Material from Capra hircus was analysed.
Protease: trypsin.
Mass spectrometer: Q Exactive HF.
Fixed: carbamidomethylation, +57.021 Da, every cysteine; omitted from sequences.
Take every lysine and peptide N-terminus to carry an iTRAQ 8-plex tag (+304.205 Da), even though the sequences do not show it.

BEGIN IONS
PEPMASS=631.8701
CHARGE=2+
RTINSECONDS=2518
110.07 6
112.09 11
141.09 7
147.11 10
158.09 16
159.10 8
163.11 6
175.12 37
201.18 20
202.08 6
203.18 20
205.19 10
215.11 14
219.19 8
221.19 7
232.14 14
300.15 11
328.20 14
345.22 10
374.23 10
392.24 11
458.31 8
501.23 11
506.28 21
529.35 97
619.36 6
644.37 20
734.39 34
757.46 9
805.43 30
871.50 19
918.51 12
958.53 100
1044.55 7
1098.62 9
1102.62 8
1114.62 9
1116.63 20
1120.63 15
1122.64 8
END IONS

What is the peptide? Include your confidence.
1. SNIDALLGR, 0.99

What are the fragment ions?
529.35 -> y5, 175.12 -> y1, 734.39 -> b4, 805.43 -> b5, 506.28 -> b2, 644.37 -> y6, 871.50 -> y8, 158.09 -> y1-17, 328.20 -> y3-17, 215.11 -> y2-17, 232.14 -> y2, 918.51 -> b6, 392.24 -> b1, 112.09 -> immonium R-17, 300.15 -> int IDA, 345.22 -> y3, 757.46 -> y7, 458.31 -> y4, 619.36 -> b3